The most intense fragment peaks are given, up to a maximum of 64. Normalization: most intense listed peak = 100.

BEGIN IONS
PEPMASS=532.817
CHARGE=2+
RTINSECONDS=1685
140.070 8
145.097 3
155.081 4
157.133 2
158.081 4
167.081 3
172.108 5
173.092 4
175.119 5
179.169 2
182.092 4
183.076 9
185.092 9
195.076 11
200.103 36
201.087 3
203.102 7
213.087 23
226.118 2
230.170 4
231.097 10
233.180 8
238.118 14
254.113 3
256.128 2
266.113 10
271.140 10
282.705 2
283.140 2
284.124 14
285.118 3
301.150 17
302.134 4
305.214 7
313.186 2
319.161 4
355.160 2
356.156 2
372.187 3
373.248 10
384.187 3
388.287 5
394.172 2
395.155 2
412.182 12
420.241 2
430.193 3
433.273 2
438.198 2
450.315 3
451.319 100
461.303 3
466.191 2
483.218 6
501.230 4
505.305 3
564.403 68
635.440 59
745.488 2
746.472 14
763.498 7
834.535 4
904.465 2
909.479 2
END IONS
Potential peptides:
- ETAQALK(tmtpro) [80%]
- ETAQAIK(tmtpro) [20%]
Leucine and isoleucine cannot be told apart here.
Measured neutral mass: 1063.619 Da
Assignments (first sequence): 145.097 (int(TA-CO)), 155.081 (int(TA-H2O)), 172.108 (int(AQ-CO)), 173.092 (int(TA)), 200.103 (int(AQ)), 203.102 (a(2)), 213.087 (b(2)-H2O), 231.097 (b(2)), 271.140 (int(AQA)), 283.140 (int(TAQ-H2O)), 284.124 (b(3)-H2O), 301.150 (int(TAQ)), 302.134 (b(3)), 305.214 (whole tag), 313.186 (int(QAL)), 372.187 (int(TAQA)), 412.182 (b(4)-H2O), 430.193 (b(4)), 451.319 (y(1)), 483.218 (b(5)-H2O), 501.230 (b(5)), 564.403 (y(2)), 635.440 (y(3)), 745.488 (y(4)-H2O), 746.472 (y(4)-NH3), 763.498 (y(4)), 834.535 (y(5))

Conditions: The sample was obtained from Homo sapiens. The protease used was trypsin. Acquisition: HCD on Orbitrap Exploris 480.